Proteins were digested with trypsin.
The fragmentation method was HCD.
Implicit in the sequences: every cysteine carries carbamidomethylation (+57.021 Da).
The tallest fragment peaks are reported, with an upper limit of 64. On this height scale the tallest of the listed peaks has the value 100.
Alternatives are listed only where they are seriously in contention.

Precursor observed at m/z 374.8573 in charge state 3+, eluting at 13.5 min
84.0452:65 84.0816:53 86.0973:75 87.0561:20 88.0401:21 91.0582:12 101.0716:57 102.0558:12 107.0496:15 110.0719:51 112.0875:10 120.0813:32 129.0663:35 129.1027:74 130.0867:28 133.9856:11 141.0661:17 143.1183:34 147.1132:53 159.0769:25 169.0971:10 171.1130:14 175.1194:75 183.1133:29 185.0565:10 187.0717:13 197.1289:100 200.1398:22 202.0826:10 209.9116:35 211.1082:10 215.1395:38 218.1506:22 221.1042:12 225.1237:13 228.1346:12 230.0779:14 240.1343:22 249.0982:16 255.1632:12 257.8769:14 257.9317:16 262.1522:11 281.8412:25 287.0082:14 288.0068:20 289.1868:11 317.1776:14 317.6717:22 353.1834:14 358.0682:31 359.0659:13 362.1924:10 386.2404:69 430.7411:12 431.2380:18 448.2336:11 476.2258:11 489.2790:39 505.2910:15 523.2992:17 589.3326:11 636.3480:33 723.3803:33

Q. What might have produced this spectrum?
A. VADNSFDAKR
Confidence in the match: almost certain, 99%

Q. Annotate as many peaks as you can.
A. 175.1194 (y1); 84.0816 (immonium K-NH3); 489.2790 (y4); 143.1183 (a2); 723.3803 (y6); 636.3480 (y5); 120.0813 (immonium F); 88.0401 (immonium D); 87.0561 (immonium N); 171.1130 (b2); 362.1924 (y6++); 112.0875 (immonium R-NH3)